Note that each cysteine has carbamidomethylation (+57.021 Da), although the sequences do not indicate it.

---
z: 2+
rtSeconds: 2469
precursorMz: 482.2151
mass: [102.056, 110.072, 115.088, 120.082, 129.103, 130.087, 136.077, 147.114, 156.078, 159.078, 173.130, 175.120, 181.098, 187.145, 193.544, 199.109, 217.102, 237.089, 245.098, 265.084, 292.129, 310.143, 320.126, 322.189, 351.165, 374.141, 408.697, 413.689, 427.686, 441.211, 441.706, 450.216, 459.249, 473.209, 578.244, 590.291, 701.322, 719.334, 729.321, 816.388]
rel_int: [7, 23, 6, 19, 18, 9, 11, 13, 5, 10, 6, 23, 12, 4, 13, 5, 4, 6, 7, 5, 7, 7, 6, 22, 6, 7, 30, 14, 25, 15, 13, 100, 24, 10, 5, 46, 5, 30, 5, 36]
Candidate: M(ox)PEMHFR, 0.99
Calculated mass: 962.4102 Da
Error: +5.6 ppm
Bond coverage: 6 of 6
Ion assignments: precursor-CH4SO^2 450.22, y4 590.29, y6 816.39, y5 719.33, y6^2 408.70, y3 459.25, y1 175.12, imm H 110.07, y2 322.19, imm F 120.08, b2-CH4SO 181.10, precursor-H2O^2 473.21, b2 245.10, imm E 102.06, b3 374.14, b3-CH4SO 310.14, y5-H2O^2 351.17, y5-H2O 701.32, b5-CH4SO 578.24, a2 217.10

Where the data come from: The sample under study is from Homo sapiens. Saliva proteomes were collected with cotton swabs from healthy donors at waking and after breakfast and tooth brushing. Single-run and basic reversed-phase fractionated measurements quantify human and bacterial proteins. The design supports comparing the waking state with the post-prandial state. Conditions of this sample: material: saliva; clinical group: healthy; fraction: 3. The enzyme used for digestion was trypsin. The method of fragmentation was HCD.